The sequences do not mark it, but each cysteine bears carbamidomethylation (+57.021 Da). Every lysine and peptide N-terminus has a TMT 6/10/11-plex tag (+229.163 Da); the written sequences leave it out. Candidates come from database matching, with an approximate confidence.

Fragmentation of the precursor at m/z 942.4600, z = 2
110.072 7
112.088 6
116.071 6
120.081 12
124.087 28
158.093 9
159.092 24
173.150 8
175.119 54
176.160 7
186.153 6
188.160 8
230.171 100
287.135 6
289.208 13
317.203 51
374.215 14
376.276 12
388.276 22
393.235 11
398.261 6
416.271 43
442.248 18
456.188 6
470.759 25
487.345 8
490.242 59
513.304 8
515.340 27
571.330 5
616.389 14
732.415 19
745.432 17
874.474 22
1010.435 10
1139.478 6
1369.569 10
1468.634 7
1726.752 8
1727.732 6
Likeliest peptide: SVVTEEFNGSDWER 0.99
Modified residues: only the fixed ones; Elemental formula: C79[13C]4H123N20[15N]O29; Theoretical neutral mass: 1882.8900 Da; Share of listed intensity explained: 72%; Organism: Mus musculus; Measured neutral mass: 1882.905 Da; Residues the ladder does not order: F7-D11, W12-E13
Peaks accounted for:
110.072 7 ?
112.088 6 immonium R-NH3
116.071 6 ?
120.081 12 immonium F
124.087 28 ?
158.093 9 y1-NH3
159.092 24 immonium W
173.150 8 ?
175.119 54 y1
176.160 7 ?
186.153 6 ?
188.160 8 ?
230.171 100 tag ion
287.135 6 y2-NH3
289.208 13 a1
317.203 51 b1
374.215 14 ?
376.276 12 ?
388.276 22 a2
393.235 11 ?
398.261 6 b2-H2O
416.271 43 b2
442.248 18 ?
456.188 6 ?
470.759 25 ?
487.345 8 a3
490.242 59 y3
513.304 8 ?
515.340 27 b3
571.330 5 ?
616.389 14 b4
732.415 19 ?
745.432 17 b5
874.474 22 b6
1010.435 10 y8
1139.478 6 y9
1369.569 10 y11
1468.634 7 y12
1726.752 8 ?
1727.732 6 ?

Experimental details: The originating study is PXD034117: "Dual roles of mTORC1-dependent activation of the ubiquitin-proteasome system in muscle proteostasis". The sample analysed here came from Mus musculus. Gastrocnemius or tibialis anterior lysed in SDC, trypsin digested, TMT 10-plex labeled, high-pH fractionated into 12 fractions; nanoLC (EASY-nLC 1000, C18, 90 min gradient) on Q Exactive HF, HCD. Experimental condition: material: skeletal muscle. Proteins were subjected to digestion with trypsin. For these measurements the instrument was Q Exactive HF.